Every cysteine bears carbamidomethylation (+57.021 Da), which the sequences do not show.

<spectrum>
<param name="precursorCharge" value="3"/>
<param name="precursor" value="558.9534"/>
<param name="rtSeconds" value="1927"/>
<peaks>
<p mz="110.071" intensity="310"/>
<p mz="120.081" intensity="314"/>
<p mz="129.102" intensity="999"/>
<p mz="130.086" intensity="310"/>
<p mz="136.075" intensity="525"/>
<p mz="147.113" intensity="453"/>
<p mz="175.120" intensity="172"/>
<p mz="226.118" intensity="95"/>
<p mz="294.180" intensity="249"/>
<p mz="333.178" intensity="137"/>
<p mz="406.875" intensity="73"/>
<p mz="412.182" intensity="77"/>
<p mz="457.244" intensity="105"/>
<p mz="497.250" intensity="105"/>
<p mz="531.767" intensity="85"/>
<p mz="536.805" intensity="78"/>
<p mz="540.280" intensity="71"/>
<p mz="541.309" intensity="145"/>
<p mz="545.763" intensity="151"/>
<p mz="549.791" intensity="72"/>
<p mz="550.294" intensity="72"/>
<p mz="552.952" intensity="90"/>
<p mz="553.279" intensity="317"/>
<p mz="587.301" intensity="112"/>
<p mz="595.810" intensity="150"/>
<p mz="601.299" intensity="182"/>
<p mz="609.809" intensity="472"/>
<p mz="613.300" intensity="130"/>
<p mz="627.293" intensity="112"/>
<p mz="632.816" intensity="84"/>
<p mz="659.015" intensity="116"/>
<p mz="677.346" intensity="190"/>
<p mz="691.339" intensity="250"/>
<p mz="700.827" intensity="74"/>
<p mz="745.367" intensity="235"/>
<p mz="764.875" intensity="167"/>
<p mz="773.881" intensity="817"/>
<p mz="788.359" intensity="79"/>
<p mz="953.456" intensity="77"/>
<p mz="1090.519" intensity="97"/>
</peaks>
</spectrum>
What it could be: {"KGPQGVRDWGHYFK": "90%"}
Mods: none | Calculated mass: 1673.8427 Da | Explained intensity: 77% | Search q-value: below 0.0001 | Protein: Keratin, type I cytoskeletal 18 (Krt18, P05784) | Protein positions: 111-124 | Observed mass: 1673.838 Da | Residues the ladder does not order: P3-Q4, G5-H11
Peak labels: 129.10 y1-H2O, 773.88 y13 2+, 136.08 immonium Y, 609.81 b11 2+, 147.11 y1, 553.28 p-NH3 3+, 120.08 immonium F, 130.09 y1-NH3, 110.07 immonium H, 691.34 b12 2+, 294.18 y2, 745.37 y12 2+, 601.30 b11-NH3 2+, 764.88 b13 2+, 545.76 y8-H2O 2+, 497.25 y12 3+, 457.24 y3, 1090.52 y8-H2O, 226.12 b5-NH3 2+, 552.95 p-H2O 3+, 632.82 y10 2+, 550.29 b6-NH3

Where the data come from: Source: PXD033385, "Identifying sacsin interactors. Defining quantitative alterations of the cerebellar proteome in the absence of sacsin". Species listed for the study: Homo sapiens and Mus musculus. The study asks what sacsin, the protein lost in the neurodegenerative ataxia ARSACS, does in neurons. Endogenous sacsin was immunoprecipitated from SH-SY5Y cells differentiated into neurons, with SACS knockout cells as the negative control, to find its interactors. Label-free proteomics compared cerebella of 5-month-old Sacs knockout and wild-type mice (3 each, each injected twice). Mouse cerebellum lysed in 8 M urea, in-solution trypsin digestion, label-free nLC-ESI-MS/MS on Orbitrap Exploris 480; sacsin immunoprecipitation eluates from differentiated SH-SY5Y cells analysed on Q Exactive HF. The sample: strain: C57BL/6; material: cerebellum; genotype: wild type; extract: whole tissue lysate (8 M urea); method: Orbitrap Exploris 480. Proteolysis: trypsin. The fragmentation method was HCD.